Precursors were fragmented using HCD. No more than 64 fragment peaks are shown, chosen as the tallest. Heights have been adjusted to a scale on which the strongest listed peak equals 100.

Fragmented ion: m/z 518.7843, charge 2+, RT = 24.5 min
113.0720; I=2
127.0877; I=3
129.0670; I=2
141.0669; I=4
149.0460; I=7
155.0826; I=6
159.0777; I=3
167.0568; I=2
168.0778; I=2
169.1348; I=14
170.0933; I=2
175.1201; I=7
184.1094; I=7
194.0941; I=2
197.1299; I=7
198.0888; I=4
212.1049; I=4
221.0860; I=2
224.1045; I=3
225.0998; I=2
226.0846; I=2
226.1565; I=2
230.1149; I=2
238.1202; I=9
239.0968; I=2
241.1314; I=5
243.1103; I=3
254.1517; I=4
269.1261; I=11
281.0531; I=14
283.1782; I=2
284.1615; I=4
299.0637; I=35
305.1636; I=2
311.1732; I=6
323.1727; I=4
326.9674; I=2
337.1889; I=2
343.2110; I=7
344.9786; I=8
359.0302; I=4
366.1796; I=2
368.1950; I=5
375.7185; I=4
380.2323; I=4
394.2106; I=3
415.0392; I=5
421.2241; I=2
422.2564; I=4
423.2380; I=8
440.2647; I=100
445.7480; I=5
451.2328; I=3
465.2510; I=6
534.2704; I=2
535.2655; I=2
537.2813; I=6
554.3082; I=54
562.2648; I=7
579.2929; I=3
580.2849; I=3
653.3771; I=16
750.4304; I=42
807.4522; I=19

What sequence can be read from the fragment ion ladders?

For precursor m/z 518.7843 and charge 2+: neutral mass 1035.554 Da.

Series: y; read from: C-terminus; start: water plus a proton (19.018):
y1 175.1201: +156.1023 = R
y3 343.2110: +168.0909 = tentatively A + P, order unknown
y4 440.2647: +97.0537 = P
y5 554.3082: +114.0435 = N
y6 653.3771: +99.0689 = V
y7 750.4304: +97.0533 = P
y8 807.4522: +57.0218 = G
From: last y ion; to: whole peptide (MH+); difference: 229.11 = tentatively Q + T, order unknown

Here is the b series, read from the N-terminus and starting from a proton (1.007):
b? 129.0670: +128.0597 = tentatively Q, or A + G, order unknown
b? 230.1149: +101.0479 = T

That gives {128.0597}TGPVNP{168.0909}R; these steps do not settle the rest.

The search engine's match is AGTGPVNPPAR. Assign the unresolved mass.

AG weighs 128.059, for the gap of 128.0597.
PA weighs 168.090, for the gap of 168.0909.
Whole peptide: calculated 1035.546 Da, measured 1035.554.

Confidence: 99%
Assignments: 440.2647 (y4); 554.3082 (y5); 750.4304 (y7); 807.4522 (y8); 653.3771 (y6); 169.1348 (int PV-CO); 269.1261 (b4-H2O); 423.2380 (y4-NH3); 197.1299 (int PV); 343.2110 (y3); 175.1201 (y1); 537.2813 (y5-NH3); 311.1732 (int PVN); 155.0826 (int GP); 465.2510 (b6-H2O); 445.7480 (y9-H2O^2); 368.1950 (int GPVN); 422.2564 (y4-H2O); 254.1517 (int GPV); 212.1049 (b3-H2O); 375.7185 (y7^2); 141.0669 (int GT-H2O); 159.0777 (int GT); 127.0877 (int GP-CO); 579.2929 (b7-H2O); 129.0670 (b2); 230.1149 (b3); 366.1796 (b5-H2O)